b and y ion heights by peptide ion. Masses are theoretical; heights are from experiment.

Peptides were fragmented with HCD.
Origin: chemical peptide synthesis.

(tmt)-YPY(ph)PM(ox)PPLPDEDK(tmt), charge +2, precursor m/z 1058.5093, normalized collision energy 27
393.234	1000 b1;
862.396	340 y12++;
376.276	220 y1;
1723.785	220 y12;
832.425	210 y5;
1139.615	200 y8;
733.316	130 b3;
620.345	120 y3;
692.355	80 y10++;
1383.703	80 y10;
977.404	70 b5;
1284.594	70 b8;
1740.743	50 b12;
491.303	40 y2;
570.311	30 y8++;
1042.562	30 y7;
1496.673	30 b10;
490.286	10 b2

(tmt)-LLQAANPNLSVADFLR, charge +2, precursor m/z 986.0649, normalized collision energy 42
343.254	1000 b1;
435.271	950 y3;
584.397	640 b3;
175.119	550 y1;
456.338	540 b2;
655.434	420 b4;
840.514	340 b6;
726.471	280 b5;
1131.616	170 y10;
550.298	80 y4;
288.203	70 y2;
807.436	70 y7;
621.336	60 y5;
1316.696	60 y12;
720.404	50 y6;
1387.733	50 y13;
920.520	40 y8;
1034.563	40 y9;
1051.610	40 b8;
1245.659	40 y11;
517.785	30 y9++;
1515.791	30 y14;
1628.875	30 y15;
937.567	10 b7

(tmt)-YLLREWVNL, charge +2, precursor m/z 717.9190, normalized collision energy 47
506.318	1000 b2;
393.234	930 b1;
619.402	540 b3;
388.255	300 b4++;
452.776	230 b5++;
246.145	100 y2;
816.436	90 y6;
545.816	80 b6++;
929.520	70 y7;
1042.604	60 y8;
595.350	50 b7++;
132.102	40 y1;
775.503	40 b4;
345.213	30 y3;
652.372	20 b8++

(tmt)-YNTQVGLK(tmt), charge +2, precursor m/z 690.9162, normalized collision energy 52
393.234	1000 b1;
507.276	770 b2;
376.276	750 y1;
608.324	340 b3;
546.381	300 y3;
736.383	290 b4;
489.360	110 y2;
645.450	90 y4;
892.473	40 b6;
835.451	30 b5;
773.508	10 y5

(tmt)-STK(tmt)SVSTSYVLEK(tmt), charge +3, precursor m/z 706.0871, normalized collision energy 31
700.395	1000 b9++;
749.930	556 b10++;
376.276	444 y1;
618.402	444 y3;
618.864	389 b8++;
505.318	333 y2;
806.472	278 b11++;
481.308	222 b5++;
717.471	222 y4;
524.824	167 b6++;
575.348	167 b7++;
870.993	167 b12++;
880.534	167 y5;
1155.646	167 y8;
967.566	111 y6;
317.202	56 b1;
431.774	56 b4++;
1068.614	56 y7

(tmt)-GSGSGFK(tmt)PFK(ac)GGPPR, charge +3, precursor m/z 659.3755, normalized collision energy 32
540.316	1000 b7++;
804.451	520 b12++;
897.494	450 y8;
653.373	300 y6;
747.429	210 b10++;
775.940	170 b11++;
662.377	150 b9++;
483.267	130 y5;
627.880	120 y9++;
901.504	110 b14++;
175.119	100 y1;
369.224	80 y3;
722.367	80 b6;
287.192	60 b1;
575.299	60 b5;
729.925	60 y11++;
845.467	60 y14++;
701.414	50 y10++;
801.951	50 y13++;
374.224	40 b2;
449.251	40 y8++;
426.246	30 y4;
518.277	30 b4;
773.441	30 y12++;
800.441	30 y7;
1079.625	30 b7;
272.172	20 y2;
431.245	20 b3